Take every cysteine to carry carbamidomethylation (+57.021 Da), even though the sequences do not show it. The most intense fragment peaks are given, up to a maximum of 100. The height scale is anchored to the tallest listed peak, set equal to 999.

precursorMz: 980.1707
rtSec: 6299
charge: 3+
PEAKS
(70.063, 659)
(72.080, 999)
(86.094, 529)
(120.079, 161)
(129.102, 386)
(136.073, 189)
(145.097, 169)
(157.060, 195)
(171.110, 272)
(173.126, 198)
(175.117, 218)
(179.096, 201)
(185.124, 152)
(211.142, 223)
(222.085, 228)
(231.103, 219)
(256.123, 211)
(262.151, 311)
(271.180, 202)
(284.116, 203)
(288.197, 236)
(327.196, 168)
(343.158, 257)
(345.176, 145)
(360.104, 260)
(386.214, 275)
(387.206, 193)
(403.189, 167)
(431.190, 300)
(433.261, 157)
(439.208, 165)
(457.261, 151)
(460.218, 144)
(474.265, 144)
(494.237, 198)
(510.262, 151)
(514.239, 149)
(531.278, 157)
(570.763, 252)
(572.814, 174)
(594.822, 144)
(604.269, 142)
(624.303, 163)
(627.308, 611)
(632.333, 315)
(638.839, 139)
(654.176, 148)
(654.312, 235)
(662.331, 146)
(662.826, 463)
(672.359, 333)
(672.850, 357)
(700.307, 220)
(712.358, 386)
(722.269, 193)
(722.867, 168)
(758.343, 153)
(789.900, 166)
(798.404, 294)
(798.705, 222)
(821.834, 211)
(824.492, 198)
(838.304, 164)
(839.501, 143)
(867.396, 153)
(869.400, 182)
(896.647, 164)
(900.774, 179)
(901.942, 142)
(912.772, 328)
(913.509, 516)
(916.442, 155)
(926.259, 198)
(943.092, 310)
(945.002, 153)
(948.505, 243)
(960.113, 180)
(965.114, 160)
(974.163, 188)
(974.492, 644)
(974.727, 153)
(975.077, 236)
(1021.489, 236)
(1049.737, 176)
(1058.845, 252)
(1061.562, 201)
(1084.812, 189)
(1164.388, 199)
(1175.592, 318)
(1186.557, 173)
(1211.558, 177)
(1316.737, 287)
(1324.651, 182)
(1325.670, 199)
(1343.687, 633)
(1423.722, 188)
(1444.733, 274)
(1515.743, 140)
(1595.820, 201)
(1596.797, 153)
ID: AIAGFLADHDIEAVATPADFPLATGDALR [probable]
Chemical formula: C132H204N34O42; Precursor mass error: +1.0 ppm; Explained intensity: 39%; Source protein: Aminopeptidase P family protein (pepQ, I3R4C8); Residues: 96-124; Organism: Haloferax mediterranei; Measured neutral mass: 2937.490 Da; Order not fixed by the main ion series: A1-E12, P17-A18, D19-F20, P21-A23, T24-G25, D26-L28
What each peak is:
* 70.063 = P immonium
* 72.080 = V immonium
* 86.094 = L/I immonium
* 120.079 = F immonium
* 175.117 = y1+
* 271.180 = y2-NH3+
* 431.190 = internal PADF
* 457.261 = y9++
* 474.265 = y4+
* 627.308 = b12++
* 632.333 = y6+
* 662.826 = b13++
* 672.359 = y13++
* 712.358 = b14++
* 722.867 = y14++
* 798.404 = b16++
* 913.509 = y9+
* 974.163 = prec-H2O+++
* 974.492 = prec-NH3+++
* 1175.592 = y11+
* 1324.651 = b13+
* 1325.670 = y13-H2O+
* 1343.687 = y13+
* 1423.722 = b14+
* 1444.733 = y14+
* 1595.820 = b16+

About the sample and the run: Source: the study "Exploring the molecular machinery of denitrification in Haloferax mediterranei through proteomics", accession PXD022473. The sample is from Haloferax mediterranei ATCC 33500. Protein digestion was performed with trypsin. Ions fragmented via CID.